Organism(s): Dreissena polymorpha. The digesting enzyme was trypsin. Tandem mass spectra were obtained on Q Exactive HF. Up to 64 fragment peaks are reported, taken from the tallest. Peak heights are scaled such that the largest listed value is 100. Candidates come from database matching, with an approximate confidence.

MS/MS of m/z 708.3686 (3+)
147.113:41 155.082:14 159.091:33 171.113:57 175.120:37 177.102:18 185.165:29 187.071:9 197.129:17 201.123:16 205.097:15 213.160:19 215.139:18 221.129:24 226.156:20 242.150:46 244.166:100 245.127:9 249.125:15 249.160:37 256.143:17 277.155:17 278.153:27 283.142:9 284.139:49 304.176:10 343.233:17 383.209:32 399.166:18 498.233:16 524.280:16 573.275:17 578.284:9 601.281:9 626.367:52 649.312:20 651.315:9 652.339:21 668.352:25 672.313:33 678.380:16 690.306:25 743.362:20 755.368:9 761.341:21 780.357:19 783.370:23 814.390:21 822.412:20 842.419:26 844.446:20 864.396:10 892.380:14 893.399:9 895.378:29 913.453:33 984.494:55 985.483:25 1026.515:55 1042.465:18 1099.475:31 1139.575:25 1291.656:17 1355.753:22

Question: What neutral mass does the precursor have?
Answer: 2122.084 Da, the result of (m/z minus 1.00728) times 3.

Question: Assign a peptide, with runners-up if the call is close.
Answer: GLAAYASHAAALGEVDPWVPK
Confidence in the match: 99%

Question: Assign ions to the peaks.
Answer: 147.113 -> y1, 159.091 -> imm W, 171.113 -> b2, 226.156 -> y2-H2O, 242.150 -> b3, 244.166 -> y2, 343.233 -> y3, 383.209 -> int(PWV), 399.166 -> int(DPW), 498.233 -> int(VDPW), 626.367 -> y5, 668.352 -> y13-NH3++, 842.419 -> b9, 913.453 -> b10, 984.494 -> b11, 1026.515 -> y9

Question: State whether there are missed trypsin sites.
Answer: Zero.

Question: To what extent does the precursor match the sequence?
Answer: The computed m/z is 708.3689; the error is therefore -0.4 ppm.

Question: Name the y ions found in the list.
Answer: y1, y2, y3, y5 and y9.

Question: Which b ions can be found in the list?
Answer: b2, b3, b9, b10 and b11.